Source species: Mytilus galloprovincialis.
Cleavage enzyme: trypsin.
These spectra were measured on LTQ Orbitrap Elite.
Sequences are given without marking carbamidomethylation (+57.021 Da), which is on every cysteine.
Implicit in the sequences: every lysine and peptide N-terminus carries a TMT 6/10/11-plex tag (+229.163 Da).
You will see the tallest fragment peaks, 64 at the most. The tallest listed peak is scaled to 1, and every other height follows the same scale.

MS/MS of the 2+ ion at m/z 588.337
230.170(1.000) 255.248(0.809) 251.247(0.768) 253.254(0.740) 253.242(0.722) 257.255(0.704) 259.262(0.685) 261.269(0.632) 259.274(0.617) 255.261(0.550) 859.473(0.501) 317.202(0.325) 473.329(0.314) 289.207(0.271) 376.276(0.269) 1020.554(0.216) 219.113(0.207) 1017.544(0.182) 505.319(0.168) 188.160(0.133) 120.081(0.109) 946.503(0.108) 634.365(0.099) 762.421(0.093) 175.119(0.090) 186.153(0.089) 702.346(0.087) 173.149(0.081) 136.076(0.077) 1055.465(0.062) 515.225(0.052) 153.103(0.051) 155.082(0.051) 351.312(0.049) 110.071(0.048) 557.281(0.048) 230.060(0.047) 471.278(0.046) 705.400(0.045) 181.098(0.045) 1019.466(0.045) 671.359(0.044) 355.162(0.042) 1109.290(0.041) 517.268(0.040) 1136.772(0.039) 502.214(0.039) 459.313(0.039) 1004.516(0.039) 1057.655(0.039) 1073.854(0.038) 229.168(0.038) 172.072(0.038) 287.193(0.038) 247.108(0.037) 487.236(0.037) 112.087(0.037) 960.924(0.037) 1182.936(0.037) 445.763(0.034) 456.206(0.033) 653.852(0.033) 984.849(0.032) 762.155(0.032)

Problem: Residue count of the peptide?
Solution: A total of 7 residues.

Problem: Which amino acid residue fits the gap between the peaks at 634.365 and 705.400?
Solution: Measured gap 71.035 versus residue mass 71.037: a match to alanine (A).

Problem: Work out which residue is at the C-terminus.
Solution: Lysine (K).

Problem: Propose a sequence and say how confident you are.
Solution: SPGAEEK
Confidence: almost certain

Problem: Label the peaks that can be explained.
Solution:
- 376.276: y1 +K
- 505.319: y2 +E
- 634.365: y3 +E
- 705.400: y4 +A
- 762.421: y5 +G
- 859.473: y6 +P
- 317.202: b1 +S
- 471.278: b3 +PG
- 671.359: b5 +AE
- 289.207: a1
- 230.170: cleaved tag

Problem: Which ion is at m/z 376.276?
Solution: At m/z 376.276: y1, corresponding to the last residue (K), charge 1+.

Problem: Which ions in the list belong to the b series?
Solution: b1, b3 and b5.